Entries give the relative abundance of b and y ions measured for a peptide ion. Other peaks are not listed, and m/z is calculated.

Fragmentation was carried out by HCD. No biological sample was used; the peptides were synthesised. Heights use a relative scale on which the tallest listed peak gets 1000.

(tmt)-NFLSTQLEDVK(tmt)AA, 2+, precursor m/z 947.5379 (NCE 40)
344.213 ... 1000 (b1),
491.282 ... 770 (b2),
518.350 ... 340 (y3),
604.366 ... 430 (b3),
617.418 ... 380 (y4),
691.398 ... 230 (b4),
732.445 ... 110 (y5),
792.445 ... 110 (b5),
861.488 ... 70 (y6),
867.496 ... 20 (b11++),
920.504 ... 150 (b6),
974.572 ... 50 (y7),
1033.588 ... 50 (b7),
1102.631 ... 30 (y8),
1162.631 ... 40 (b8),
1203.678 ... 20 (y9),
1277.657 ... 80 (b9),
1290.710 ... 30 (y10),
1376.726 ... 10 (b10)

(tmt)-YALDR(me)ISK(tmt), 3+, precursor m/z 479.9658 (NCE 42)
373.758 ... 540 (y4++),
376.276 ... 260 (y1),
393.234 ... 350 (b1),
431.271 ... 30 (y5++),
431.753 ... 110 (b5++),
463.308 ... 1000 (y2),
464.271 ... 480 (b2),
487.813 ... 30 (y6++),
523.332 ... 110 (y7++),
531.811 ... 30 (b7++),
576.392 ... 390 (y3),
577.355 ... 260 (b3),
692.382 ... 500 (b4)

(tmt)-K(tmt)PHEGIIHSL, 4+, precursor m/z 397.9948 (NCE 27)
110.071 ... 600 (immonium H),
132.102 ... 90 (y1),
219.134 ... 260 (y2),
274.518 ... 200 (b3+++),
291.684 ... 20 (y5++),
294.218 ... 210 (b1++),
317.532 ... 230 (b4+++),
336.539 ... 180 (b5+++),
342.744 ... 160 (b2++),
356.193 ... 150 (y3),
374.234 ... 150 (b6+++),
411.274 ... 1000 (b3++),
411.929 ... 110 (b7+++),
457.615 ... 130 (b8+++),
469.277 ... 100 (y4),
475.795 ... 60 (b4++),
486.626 ... 100 (b9+++),
504.306 ... 210 (b5++),
560.848 ... 640 (b6++),
582.361 ... 20 (y5),
587.428 ... 30 (b1),
617.390 ... 600 (b7++),
639.382 ... 120 (y6),
768.425 ... 30 (y7)

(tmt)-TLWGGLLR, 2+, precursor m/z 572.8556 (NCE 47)
175.119 ... 1000 (y1),
288.203 ... 80 (y2),
331.218 ... 540 (b1),
401.287 ... 40 (y3),
444.302 ... 480 (b2),
458.309 ... 40 (y4),
515.330 ... 150 (y5),
630.381 ... 140 (b3),
687.403 ... 250 (b4),
701.409 ... 150 (y6),
744.424 ... 580 (b5),
814.493 ... 90 (y7),
857.508 ... 70 (b6)

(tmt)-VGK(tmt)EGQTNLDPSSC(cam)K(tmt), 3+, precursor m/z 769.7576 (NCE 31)
329.239 ... 40 (b1),
372.263 ... 10 (b3++),
376.276 ... 40 (y1),
404.215 ... 80 (y5++),
436.784 ... 50 (b4++),
461.729 ... 10 (y6++),
465.295 ... 10 (b5++),
529.324 ... 50 (b6++),
536.306 ... 30 (y2),
579.848 ... 50 (b7++),
623.338 ... 50 (y3),
636.869 ... 160 (b8++),
693.411 ... 130 (b9++),
710.370 ... 40 (y4),
750.925 ... 1000 (b10++),
799.451 ... 10 (b11++),
807.423 ... 670 (y5),
842.967 ... 10 (b12++),
922.450 ... 100 (y6),
990.017 ... 50 (y14++),
1035.534 ... 30 (y7),
1057.641 ... 20 (b6),
1149.577 ... 20 (y8),
1250.625 ... 10 (y9),
1272.731 ... 10 (b8),
1500.842 ... 50 (b10)

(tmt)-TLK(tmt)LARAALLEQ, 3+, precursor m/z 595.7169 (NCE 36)
147.076 ... 1000 (y1),
276.119 ... 111 (y2),
331.218 ... 111 (b1),
389.203 ... 44 (y3),
401.284 ... 111 (b3++),
444.302 ... 22 (b2),
457.826 ... 89 (b4++),
493.344 ... 67 (b5++),
571.395 ... 67 (b6++),
573.324 ... 22 (y5),
606.913 ... 89 (b7++),
642.432 ... 378 (b8++),
671.424 ... 67 (y10++),
698.974 ... 823 (b9++),
727.966 ... 156 (y11++),
755.516 ... 622 (b10++),
800.462 ... 22 (y7),
820.037 ... 689 (b11++),
871.500 ... 44 (y8),
984.584 ... 44 (y9)